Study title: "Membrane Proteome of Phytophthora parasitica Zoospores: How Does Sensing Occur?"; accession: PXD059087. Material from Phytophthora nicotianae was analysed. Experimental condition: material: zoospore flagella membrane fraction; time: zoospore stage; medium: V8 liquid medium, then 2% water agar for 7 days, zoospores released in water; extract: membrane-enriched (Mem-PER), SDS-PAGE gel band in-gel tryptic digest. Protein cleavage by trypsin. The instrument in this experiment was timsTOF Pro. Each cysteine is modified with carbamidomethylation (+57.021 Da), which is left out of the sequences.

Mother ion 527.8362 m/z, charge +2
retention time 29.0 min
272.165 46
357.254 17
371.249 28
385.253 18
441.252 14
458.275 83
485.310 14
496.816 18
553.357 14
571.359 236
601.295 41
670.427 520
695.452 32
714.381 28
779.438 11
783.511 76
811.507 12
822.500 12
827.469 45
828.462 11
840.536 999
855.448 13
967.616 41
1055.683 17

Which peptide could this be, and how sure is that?
TIGIVISPVR
How sure: firm, 99%
Also possible: none

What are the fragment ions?
458.275 [y4], 571.359 [y5 +I], 670.427 [y6 +V], 783.511 [y7 +I], 840.536 [y8 +G], 272.165 [b3 +TIG], 441.252 [y4-NH3]

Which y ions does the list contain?
y4, y5, y6, y7 and y8.

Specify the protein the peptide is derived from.
Glucosidase 2 subunit beta (AM587_10014941, A0A0W8DL12), residues 341 to 350 (not unique: other genes encoding it, 4).

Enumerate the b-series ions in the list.
b3.